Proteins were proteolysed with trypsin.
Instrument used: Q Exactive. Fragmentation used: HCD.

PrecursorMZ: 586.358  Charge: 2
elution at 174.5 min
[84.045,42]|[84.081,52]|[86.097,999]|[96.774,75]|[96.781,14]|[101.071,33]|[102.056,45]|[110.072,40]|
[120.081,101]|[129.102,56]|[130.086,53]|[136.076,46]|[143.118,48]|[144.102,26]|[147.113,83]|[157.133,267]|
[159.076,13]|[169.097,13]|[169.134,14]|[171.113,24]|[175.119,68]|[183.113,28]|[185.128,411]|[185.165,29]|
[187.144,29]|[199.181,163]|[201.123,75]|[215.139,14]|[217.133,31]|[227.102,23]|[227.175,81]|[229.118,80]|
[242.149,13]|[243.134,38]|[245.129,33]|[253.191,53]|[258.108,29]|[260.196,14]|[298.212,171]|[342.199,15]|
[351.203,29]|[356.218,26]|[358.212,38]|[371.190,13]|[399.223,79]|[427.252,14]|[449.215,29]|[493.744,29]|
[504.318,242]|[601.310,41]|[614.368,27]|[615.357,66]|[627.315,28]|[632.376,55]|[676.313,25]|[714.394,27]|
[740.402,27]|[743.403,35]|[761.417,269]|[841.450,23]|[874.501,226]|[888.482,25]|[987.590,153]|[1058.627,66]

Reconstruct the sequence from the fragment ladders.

The precursor sits at m/z 586.358 with charge 2+, so the neutral mass is 1170.701 Da.

y ladder, read from the C-terminal end, beginning with water plus a proton (19.018):
y1 147.113: +128.095 = K
y2 260.196: +113.083 = L/I
y4 504.318: +244.122 = a gap, perhaps F + P, or L/I + M
y5 632.376: +128.058 = Q
y6 761.417: +129.041 = E
y7 874.501: +113.084 = L/I
y8 987.590: +113.089 = L/I
y9 1058.627: +71.037 = A
What is left from the last y ion to MH+: 113.08 = L/I

b-ion ladder, read starting at the N-terminus, from a single proton (1.007):
b2 185.128: +184.121 = a gap, perhaps A + L/I
b3 298.212: +113.084 = L/I

The steps fix LALLEQ<244.122>LK, where a mass stands for residues that they leave open. Each L may be isoleucine.

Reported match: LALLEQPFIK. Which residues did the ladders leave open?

244.122 = PF (calculated 244.121)
Calculated mass 1170.701 Da; observed 1170.701 Da.

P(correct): 99%
Ion assignments:
84.045  imm E-H2O
84.081  imm K-NH3
86.097  imm L/I
101.071  imm Q
102.056  imm E
120.081  imm F
129.102  y1-H2O
130.086  y1-NH3
147.113  y1
157.133  a2
185.128  b2
199.181  int LL-CO
215.139  int LE-CO
217.133  int PF-CO
227.175  int LL
243.134  int LE
245.129  int PF
258.108  int EQ
260.196  y2
298.212  b3
356.218  int LLE
358.212  int PFI
371.190  int LEQ
427.252  int ALLE
504.318  y4
632.376  y5
743.403  y6-H2O
761.417  y6
874.501  y7
987.590  y8
1058.627  y9